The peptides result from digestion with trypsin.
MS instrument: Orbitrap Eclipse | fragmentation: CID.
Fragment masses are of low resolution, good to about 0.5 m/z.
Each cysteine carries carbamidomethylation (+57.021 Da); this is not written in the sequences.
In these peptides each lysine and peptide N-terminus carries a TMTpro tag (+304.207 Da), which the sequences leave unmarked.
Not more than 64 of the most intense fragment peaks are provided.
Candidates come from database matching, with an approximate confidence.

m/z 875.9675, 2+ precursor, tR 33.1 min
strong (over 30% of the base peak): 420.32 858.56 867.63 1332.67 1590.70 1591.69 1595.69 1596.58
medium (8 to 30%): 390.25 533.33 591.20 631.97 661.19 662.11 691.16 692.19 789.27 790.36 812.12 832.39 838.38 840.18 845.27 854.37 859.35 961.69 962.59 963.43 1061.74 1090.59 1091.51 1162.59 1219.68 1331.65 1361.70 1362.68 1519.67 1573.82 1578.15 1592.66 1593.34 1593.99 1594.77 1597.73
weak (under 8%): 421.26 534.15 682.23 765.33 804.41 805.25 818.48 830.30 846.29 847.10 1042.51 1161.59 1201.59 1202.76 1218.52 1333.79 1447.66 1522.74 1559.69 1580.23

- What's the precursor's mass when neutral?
  The value is 1749.920 Da, the product of (m/z − 1.00728) and 2.

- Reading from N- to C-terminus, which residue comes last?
  That is arginine (R).

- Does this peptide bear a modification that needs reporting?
  Nope.

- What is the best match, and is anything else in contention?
  DLQQGTLTAESQR
Reliability: 0.99

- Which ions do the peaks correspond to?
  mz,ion
420.32,b1
533.33,b2
1090.59,y10
962.59,y9
789.27,b4
1361.70,b10
661.19,b3
1331.65,y12
691.16,y6
390.25,y3
1218.52,y11
804.41,y7
818.48,a5
1201.59,y11-NH3
1559.69,b12-NH3
421.26,b1 13C
1042.51,b7-H2O
1161.59,b8
534.15,b2 13C
1202.76,y11-NH3 13C

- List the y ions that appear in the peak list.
  y3, y6, y7, y9, y10, y11 and y12.

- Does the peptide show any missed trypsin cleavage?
  No.

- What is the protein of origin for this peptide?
  2-oxo-4-hydroxy-4-carboxy-5-ureidoimidazoline decarboxylase (Urad, Q283N4), residues 74 to 86.

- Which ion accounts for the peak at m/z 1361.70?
  m/z 1361.70 is identified as b10, representing the first 10 residues (DLQQGTLTAE), charge 1+.